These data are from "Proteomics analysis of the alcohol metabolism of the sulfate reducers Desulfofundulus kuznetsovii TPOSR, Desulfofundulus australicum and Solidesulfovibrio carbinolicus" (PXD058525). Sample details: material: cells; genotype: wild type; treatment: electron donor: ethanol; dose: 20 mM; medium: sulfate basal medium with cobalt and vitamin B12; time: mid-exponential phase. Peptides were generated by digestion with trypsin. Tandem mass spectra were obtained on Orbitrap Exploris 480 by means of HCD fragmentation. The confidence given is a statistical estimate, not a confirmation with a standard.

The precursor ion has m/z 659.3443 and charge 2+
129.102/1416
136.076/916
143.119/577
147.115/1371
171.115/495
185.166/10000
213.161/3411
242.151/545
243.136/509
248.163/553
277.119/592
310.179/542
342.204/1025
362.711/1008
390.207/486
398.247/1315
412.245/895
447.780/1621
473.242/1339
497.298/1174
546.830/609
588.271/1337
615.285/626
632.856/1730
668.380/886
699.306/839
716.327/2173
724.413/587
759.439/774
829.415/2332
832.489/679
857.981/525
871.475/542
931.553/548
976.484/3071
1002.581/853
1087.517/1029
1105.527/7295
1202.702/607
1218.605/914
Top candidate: VIEFLQDYYK
Posterior probability: 99%
Modifications: none
Chemical formula: C64H92N12O18
Theoretical neutral mass: 1316.6653 Da
Error: +6.7 ppm
Bonds covered: 9 of 9
Source protein: Sulfurtransferase TusE (C3Y92_13645, A0A4P6HS79)
Position in protein: 49-58
Annotated peaks: 129.102 -> y1-H2O, 136.076 -> imm(Y), 147.115 -> y1, 185.166 -> a2, 213.161 -> b2, 242.151 -> internal LQ, 243.136 -> internal IE, 277.119 -> internal EF, 310.179 -> y2, 342.204 -> b3, 390.207 -> internal IEF, 473.242 -> y3, 588.271 -> y4, 699.306 -> y5-NH3, 716.327 -> y5, 829.415 -> y6, 976.484 -> y7, 1087.517 -> y8-H2O, 1105.527 -> y8, 1218.605 -> y9